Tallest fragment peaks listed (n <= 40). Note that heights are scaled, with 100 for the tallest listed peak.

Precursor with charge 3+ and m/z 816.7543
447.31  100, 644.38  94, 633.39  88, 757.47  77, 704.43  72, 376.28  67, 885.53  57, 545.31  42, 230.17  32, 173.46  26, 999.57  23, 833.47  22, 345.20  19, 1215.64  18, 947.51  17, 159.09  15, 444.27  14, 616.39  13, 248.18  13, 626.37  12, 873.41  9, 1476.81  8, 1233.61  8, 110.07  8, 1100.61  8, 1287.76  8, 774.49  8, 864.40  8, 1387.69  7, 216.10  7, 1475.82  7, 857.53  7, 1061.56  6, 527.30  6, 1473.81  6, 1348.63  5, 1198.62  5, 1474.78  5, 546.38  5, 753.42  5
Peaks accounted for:
376.28  y1 +K(tmt)
447.31  y2 +A
633.39  y3 +W
704.43  y4 +A
833.47  y5 +E
947.51  y6 +N
1061.56  y7 +N
1233.61  y9 +GN(deam)
1348.63  y10 +D
345.20  b1 +(tmt)-D
444.27  b2 +V
545.31  b3 +T
644.38  b4 +V
757.47  b5 +L
885.53  b6 +Q
999.57  b7 +N
1100.61  b8 +T
1215.64  b9 +D
1387.69  b11 +GN(deam)
527.30  b3-H2O
626.37  b4-H2O
1198.62  b9-NH3
616.39  a4
857.53  a6
216.10  internal NT
159.09  Imm-W
230.17  intact tag
Candidate peptides:
1) (tmt)-DVTVLQNTDGN(deam)NNEAWAK(tmt) - 95%
Mods: a TMT 6/10/11-plex tag on the N-terminus, deamidation on N11 and a TMT 6/10/11-plex tag on K18; Molecular formula: C99[13C]8H168N26[15N]2O37; Theoretical neutral mass: 2447.2334 Da; Intensity explained: 88%; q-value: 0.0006; Organism: Homo sapiens; Order taken from the database: G10-N11

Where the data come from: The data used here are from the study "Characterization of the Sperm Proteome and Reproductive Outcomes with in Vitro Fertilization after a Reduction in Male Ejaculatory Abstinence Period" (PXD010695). Biological source: Homo sapiens. Experimental condition: material: sperm from semen; clinical group: normal. Cleavage enzyme: trypsin. Acquisition details: instrument Orbitrap Fusion, fragmentation HCD.